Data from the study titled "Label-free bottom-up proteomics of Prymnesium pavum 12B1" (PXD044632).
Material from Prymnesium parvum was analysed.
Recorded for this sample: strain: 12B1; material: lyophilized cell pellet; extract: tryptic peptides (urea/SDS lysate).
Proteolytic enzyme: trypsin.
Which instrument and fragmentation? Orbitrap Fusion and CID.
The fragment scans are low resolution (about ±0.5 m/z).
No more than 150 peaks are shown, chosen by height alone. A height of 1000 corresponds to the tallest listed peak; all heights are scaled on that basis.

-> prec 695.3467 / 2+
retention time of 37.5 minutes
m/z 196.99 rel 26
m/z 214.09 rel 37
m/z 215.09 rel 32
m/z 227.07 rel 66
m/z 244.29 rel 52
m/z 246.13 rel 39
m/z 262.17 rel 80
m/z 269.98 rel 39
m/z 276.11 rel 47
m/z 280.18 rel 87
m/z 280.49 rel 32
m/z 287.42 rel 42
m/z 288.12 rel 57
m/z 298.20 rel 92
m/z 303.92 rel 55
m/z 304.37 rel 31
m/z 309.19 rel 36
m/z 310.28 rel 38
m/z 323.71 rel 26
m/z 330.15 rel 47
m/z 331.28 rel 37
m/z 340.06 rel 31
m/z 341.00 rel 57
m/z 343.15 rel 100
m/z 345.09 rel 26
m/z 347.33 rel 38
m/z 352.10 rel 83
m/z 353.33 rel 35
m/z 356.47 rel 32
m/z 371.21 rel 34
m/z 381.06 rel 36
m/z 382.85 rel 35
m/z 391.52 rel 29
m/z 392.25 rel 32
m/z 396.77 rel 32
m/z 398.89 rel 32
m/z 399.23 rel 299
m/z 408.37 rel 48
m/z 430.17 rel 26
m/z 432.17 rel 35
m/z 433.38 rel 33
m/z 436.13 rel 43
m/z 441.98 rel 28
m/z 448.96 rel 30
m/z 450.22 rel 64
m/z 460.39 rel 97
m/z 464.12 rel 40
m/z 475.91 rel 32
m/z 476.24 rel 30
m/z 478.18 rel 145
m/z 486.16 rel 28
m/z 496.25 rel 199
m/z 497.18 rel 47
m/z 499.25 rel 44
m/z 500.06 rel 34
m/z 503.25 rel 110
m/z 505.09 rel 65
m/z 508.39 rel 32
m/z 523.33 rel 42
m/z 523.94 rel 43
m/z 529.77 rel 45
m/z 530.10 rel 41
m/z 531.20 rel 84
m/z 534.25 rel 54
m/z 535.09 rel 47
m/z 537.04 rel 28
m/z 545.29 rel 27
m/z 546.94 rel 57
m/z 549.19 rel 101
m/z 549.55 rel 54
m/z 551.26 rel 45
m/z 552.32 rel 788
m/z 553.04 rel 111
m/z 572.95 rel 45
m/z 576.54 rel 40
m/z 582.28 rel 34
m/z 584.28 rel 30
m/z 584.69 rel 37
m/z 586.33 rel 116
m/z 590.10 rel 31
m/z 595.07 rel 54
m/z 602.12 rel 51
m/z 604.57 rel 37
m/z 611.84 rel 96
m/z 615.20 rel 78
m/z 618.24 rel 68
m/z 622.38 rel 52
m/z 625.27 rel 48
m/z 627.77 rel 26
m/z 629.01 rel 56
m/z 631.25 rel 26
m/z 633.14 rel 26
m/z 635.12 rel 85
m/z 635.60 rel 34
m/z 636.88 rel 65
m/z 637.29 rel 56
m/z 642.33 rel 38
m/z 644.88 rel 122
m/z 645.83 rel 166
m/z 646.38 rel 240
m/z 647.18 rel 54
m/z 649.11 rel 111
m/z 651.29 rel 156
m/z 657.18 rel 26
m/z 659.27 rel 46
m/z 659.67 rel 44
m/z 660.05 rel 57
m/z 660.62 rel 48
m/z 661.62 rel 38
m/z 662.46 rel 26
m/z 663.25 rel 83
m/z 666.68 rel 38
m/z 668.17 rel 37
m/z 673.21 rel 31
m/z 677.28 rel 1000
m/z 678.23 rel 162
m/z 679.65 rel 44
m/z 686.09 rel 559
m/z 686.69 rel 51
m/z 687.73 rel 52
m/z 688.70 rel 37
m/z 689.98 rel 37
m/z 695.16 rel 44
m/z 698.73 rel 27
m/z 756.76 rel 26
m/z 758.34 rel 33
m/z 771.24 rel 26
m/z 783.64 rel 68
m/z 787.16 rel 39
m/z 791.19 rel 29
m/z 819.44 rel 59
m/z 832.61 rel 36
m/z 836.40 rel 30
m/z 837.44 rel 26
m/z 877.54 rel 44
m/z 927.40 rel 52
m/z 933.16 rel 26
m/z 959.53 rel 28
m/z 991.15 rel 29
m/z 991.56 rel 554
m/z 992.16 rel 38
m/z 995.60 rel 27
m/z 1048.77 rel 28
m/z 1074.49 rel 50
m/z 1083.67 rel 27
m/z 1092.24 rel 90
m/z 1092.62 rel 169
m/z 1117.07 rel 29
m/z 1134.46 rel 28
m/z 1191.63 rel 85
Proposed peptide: TPVTPEM(+15.99)TAAVEK
How sure: secure, 99%
Modified residues: oxidation on M7
Precursor error: -5.0 ppm
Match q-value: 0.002
Species: Prymnesium parvum
Order not shown by the fragments: M7-V11, E12-K13
Identified fragments: precursor-H2O 2+ at 686.09 | y_9 at 991.56 | b_4 at 399.23 | b_5 at 496.25 | y_10 at 1092.62 | b_5-H2O at 478.18 | y_12 2+ at 644.88 | b_3 at 298.20 | b_3-H2O at 280.18 | y_11 at 1191.63 | b_6 at 625.27 | b_5 13C at 497.18 | y_2 at 276.11 | a_4 at 371.21